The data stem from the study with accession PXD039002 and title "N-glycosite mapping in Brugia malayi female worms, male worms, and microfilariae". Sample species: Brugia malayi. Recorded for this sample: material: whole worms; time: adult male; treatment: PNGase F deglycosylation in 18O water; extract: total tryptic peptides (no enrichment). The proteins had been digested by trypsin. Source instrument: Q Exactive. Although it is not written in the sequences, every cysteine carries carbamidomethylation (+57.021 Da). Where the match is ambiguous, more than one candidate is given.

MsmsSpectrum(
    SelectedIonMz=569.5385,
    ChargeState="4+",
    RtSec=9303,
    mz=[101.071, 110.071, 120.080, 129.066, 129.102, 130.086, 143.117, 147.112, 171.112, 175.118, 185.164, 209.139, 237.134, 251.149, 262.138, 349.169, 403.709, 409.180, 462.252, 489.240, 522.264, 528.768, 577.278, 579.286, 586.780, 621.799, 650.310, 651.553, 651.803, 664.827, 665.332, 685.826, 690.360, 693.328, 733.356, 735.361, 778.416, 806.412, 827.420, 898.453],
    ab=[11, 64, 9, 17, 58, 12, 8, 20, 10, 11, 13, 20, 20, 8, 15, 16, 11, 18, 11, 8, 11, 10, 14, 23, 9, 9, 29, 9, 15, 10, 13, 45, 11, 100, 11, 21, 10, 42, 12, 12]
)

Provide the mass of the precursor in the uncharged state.
That works out to 2274.125 Da: (m/z − 1.00728) × 4.

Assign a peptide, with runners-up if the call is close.
HVGDLGNIVAGADGTAHIDISDK
Confidence in the match: near certain
Also possible: nothing close

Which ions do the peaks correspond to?
y1	147.112
y2	262.138
y3	349.169
y4	462.252
y5	577.278
y6	690.360
y7	827.420
y8	898.453
y10++	528.768
y12++	621.799
y13++	650.310
y14++	685.826
y15++	735.361
b2	237.134
b4	409.180
b5	522.264
b6	579.286
b7	693.328
b8	806.412
b8++	403.709
y1-H2O	129.102
y1-NH3	130.086
a2	209.139
a7	665.332
a8	778.416
internal AG-CO	101.071
internal AG	129.066
internal LG-CO	143.117
internal LG	171.112
internal HI	251.149
imm(H)	110.071

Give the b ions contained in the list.
b2, b4, b5, b6, b7 and b8.